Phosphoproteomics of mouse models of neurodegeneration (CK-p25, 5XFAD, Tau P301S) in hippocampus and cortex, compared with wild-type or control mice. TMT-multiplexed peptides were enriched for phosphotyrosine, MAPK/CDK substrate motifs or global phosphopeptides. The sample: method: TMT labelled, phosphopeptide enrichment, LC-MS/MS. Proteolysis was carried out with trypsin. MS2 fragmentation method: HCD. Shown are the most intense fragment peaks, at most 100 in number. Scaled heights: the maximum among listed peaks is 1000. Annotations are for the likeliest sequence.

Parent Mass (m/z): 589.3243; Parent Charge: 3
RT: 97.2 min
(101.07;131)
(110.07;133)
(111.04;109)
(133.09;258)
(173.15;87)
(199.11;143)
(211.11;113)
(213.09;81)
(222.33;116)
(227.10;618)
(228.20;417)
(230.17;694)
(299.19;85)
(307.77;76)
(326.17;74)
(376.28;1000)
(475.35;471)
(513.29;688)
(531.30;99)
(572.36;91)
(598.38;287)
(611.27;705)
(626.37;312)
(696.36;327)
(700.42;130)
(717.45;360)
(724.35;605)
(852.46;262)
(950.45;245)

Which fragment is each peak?
376.28 = y1, 611.27 = b3, 230.17 = intact tag, 513.29 = b3-H3PO4, 227.10 = int. PE, 724.35 = b4, 475.35 = y2, 717.45 = y4, 696.36 = a4, 626.37 = b4-H3PO4, 852.46 = b6-H3PO4, 950.45 = b6, 199.11 = int. PE-CO, 101.07 = imm Q, 700.42 = y4-NH3, 572.36 = y3-NH3, 326.17 = int. DIP

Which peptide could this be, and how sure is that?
{"[TMT6plex]-S[Phospho]VDIPEVQNVK[TMT6plex]": "very strong, 99%"}